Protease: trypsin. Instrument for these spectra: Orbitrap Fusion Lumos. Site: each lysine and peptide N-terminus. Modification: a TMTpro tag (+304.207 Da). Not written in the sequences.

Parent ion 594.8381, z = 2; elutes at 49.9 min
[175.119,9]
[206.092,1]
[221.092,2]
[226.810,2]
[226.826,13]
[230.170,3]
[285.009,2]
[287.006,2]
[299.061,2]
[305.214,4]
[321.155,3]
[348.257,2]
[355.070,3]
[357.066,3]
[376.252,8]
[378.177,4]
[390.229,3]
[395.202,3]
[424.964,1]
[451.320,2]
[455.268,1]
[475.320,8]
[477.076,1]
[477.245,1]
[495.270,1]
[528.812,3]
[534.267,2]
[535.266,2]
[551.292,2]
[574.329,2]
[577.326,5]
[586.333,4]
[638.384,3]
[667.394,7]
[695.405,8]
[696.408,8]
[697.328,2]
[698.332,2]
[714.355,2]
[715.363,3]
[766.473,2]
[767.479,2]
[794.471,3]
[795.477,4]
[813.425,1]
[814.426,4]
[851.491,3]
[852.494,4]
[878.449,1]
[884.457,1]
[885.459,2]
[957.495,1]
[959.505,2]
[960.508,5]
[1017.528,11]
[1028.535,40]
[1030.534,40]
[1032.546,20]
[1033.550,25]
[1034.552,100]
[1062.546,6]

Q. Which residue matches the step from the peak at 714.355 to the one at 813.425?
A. The gap amounts to 99.070; the matching residue is valine (V) at residue mass 99.068.

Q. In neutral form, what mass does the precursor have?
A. Applying (m/z − 1.00728) × 2 yields 1187.662 Da.

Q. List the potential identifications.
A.
1. AVYGVGYR	99%

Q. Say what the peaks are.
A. 175.119 = y1; 395.202 = y3; 551.292 = y5; 714.355 = y6; 813.425 = y7; 376.252 = b1; 475.320 = b2; 638.384 = b3; 695.405 = b4; 794.471 = b5; 851.491 = b6; 321.155 = y2-NH3; 378.177 = y3-NH3; 477.245 = y4-NH3; 534.267 = y5-NH3; 697.328 = y6-NH3; 348.257 = a1; 766.473 = a5; 305.214 = whole tag